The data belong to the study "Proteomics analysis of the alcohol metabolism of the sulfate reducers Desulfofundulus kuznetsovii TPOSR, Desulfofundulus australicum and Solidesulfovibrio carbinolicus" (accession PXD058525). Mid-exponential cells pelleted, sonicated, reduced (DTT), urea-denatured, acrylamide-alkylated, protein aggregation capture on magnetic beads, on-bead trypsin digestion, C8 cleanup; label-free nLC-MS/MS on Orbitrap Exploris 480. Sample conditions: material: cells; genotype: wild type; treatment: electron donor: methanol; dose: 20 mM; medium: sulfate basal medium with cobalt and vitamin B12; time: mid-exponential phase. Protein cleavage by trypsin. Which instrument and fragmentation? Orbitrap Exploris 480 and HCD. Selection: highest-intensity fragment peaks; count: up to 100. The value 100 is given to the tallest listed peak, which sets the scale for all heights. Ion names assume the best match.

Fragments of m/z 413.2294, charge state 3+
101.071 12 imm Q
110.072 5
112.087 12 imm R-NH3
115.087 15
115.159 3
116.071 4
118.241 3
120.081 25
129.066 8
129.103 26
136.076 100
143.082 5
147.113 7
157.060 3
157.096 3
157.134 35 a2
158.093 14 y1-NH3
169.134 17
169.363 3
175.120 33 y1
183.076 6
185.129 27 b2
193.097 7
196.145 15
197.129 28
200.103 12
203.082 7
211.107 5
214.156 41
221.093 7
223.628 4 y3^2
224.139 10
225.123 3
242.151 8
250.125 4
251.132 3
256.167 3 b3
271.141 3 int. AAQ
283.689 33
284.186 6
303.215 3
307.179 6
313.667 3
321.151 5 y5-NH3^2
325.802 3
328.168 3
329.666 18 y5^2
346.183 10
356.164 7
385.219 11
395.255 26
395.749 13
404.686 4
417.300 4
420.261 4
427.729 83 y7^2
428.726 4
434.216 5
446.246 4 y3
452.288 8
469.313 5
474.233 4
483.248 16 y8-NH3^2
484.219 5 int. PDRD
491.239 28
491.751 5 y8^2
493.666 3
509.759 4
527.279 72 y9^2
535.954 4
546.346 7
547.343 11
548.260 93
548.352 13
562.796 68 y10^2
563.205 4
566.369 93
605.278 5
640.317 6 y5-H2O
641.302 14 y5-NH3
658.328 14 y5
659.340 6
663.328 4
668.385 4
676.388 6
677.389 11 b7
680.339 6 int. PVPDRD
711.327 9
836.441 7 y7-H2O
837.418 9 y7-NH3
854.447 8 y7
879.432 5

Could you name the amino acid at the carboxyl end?
Arginine [R].

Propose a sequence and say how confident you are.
{"LAAQPVPDRDR": 0.99}

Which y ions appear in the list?
y1, y3, y5, y7, y8, y9 and y10.

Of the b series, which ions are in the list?
b2, b3 and b7.

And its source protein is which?
Glycosyl transferase (C3Y92_09860, A0A4P6HK44, Solidesulfovibrio carbinolicus), residues 431 to 441.

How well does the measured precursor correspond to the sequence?
Calculated m/z: 413.2264; error: +7.2 ppm.